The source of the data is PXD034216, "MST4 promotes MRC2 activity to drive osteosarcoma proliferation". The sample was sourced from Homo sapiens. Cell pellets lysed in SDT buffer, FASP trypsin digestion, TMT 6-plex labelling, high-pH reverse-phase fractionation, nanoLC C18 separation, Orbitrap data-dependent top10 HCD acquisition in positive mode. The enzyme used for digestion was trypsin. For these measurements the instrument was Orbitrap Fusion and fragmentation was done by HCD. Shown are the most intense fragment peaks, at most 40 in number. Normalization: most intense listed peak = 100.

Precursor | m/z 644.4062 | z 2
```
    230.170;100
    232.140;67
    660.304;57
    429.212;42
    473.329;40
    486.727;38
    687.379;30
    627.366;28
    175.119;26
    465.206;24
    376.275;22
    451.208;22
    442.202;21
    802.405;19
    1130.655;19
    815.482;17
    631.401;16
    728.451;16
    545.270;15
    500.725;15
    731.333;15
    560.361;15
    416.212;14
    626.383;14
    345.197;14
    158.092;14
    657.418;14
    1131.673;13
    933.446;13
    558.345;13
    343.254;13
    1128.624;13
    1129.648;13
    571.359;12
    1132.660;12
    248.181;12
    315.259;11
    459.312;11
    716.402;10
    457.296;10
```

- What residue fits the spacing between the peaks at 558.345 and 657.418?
  Subtraction gives 99.073, which matches the residue mass of valine (V) (99.068).

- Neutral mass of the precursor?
  Applying (m/z − 1.00728) × 2 yields 1286.798 Da.

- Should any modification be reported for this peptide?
  Yes (a TMT 6/10/11-plex tag on the N-terminus and a TMT 6/10/11-plex tag on K8).

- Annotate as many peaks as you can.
  230.170 -> whole tag, 315.259 -> a1, 343.254 -> b1, 376.275 -> y1, 457.296 -> b2, 473.329 -> y2, 558.345 -> b3, 560.361 -> y3, 631.401 -> y4, 657.418 -> b4, 728.451 -> b5, 815.482 -> b6

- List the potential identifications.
  (tmt)-LNTVASPK(tmt)
Certainty: 0.99

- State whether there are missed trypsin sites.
  None present.

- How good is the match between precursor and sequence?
  We calculate m/z 644.4055, so the error is +1.1 ppm.